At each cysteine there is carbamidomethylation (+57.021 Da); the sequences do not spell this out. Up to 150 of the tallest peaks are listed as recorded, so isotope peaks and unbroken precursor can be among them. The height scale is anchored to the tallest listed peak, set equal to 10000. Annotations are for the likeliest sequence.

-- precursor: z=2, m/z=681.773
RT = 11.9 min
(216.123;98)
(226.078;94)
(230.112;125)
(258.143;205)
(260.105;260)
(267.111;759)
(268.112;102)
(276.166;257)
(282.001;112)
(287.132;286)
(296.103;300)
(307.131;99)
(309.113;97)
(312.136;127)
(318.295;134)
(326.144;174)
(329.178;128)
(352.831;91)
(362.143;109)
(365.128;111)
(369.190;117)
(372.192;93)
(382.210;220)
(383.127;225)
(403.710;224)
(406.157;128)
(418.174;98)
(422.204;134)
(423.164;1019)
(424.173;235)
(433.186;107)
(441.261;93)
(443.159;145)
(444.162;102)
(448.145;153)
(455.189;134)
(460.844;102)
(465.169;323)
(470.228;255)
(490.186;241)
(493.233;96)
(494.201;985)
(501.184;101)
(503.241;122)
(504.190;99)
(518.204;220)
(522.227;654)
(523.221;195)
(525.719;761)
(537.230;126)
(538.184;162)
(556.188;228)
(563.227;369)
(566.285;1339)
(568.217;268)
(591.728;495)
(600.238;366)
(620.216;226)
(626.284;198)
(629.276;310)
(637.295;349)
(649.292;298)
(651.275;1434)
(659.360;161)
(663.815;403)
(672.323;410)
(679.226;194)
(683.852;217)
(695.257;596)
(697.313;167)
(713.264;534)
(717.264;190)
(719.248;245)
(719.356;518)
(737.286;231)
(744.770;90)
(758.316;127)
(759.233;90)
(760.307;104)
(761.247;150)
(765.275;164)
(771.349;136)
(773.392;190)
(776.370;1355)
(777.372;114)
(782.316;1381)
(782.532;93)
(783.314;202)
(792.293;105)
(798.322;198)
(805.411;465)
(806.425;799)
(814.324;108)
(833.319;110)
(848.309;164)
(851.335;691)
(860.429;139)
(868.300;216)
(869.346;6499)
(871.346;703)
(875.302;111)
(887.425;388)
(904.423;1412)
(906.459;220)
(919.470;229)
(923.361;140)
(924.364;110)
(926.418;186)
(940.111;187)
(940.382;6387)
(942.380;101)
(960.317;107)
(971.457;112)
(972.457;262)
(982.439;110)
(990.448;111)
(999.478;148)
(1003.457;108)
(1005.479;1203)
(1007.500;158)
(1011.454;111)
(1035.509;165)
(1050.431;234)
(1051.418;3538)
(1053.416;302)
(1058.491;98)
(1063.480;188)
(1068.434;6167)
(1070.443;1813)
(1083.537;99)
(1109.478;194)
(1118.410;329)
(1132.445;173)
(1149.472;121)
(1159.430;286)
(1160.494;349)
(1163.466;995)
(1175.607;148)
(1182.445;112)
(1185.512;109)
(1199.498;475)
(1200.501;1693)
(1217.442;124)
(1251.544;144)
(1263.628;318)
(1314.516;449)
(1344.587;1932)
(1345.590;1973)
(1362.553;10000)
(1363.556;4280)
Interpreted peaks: 869.35 -> y8; 940.38 -> y9; 1068.43 -> y10; 1051.42 -> y10-NH3; 651.28 -> y6; 782.32 -> y7; 423.16 -> b3; 494.20 -> b4; 525.72 -> y10-H2O 2+; 267.11 -> a2; 851.34 -> y8-H2O; 522.23 -> y5; 695.26 -> b6-NH3; 591.73 -> y11-NH3 2+; 1199.50 -> y11; 563.23 -> b5-H2O; 600.24 -> y11 2+; 287.13 -> internal QAS; 1159.43 -> b10; 260.11 -> internal MQ; 1050.43 -> y10-H2O; 258.14 -> y3-NH3; 783.31 -> y7 isotope; 326.14 -> y6 2+; 765.28 -> y7-NH3; 448.15 -> internal ESCA; 923.36 -> y9-NH3; 1182.45 -> y11-NH3; 924.36 -> y9-NH3 isotope; 268.11 -> a2 isotope; 418.17 -> y4-NH3
Best hit: YMQASMESCAGK
Confidence: firm
Monoisotopic mass: 1361.5414 Da | Bond coverage: 8 of 11 | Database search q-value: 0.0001 | From protein: Mitochondrial import inner membrane translocase subunit TIM22 (PDIGIT_LOCUS2977, A0A9W4XLZ2) | Position in protein: 28-39 | Protein's organism: Periconia digitata | Precursor neutral mass: 1361.531 Da | Residues the ladder does not order: S8-A10, G11-K12

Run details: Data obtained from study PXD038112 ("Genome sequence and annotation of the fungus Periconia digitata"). The biological source of the sample is Periconia digitata. The sample: strain: Y3 (CNCM I-4278); material: mycelium. The digestion used trypsin. Instrument used: timsTOF Pro.